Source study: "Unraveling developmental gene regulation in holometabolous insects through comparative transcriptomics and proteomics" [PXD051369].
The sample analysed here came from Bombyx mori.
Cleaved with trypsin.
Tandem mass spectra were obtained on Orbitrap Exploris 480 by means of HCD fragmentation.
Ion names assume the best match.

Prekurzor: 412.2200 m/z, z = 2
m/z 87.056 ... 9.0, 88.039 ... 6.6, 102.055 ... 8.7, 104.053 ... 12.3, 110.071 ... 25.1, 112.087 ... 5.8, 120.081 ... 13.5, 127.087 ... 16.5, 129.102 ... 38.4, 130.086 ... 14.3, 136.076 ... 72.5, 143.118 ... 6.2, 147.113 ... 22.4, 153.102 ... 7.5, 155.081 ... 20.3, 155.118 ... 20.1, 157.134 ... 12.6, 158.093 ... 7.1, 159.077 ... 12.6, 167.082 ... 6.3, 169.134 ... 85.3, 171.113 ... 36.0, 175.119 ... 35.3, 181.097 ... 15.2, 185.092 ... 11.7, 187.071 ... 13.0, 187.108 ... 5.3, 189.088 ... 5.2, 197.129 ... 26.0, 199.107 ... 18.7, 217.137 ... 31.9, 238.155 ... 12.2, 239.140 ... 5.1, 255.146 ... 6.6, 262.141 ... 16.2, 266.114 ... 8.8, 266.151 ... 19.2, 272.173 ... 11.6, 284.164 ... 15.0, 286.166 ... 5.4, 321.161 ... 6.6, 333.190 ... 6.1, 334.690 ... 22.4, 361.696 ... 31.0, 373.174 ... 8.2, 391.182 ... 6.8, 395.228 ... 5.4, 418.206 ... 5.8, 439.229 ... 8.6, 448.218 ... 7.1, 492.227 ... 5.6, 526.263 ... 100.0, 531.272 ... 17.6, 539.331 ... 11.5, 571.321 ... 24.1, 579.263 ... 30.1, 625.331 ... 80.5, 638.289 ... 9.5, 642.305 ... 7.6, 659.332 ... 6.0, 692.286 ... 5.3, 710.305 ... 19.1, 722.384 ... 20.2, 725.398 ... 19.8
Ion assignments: y1 175.12, y3 439.23, y4 526.26, y5 625.33, y6 722.38, y6++ 361.70, b2 199.11, y1-NH3 158.09, b2-H2O 181.10, a2 171.11, R-NH3 immonium 112.09, Y immonium 136.08
Putative IDs:
1. TPVSTYR, probability 0.99
Theoretical neutral mass: 822.4236 Da
Explained intensity: 36%
Bond coverage: 5 of 6
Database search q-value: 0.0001
Taxon: Bombyx mori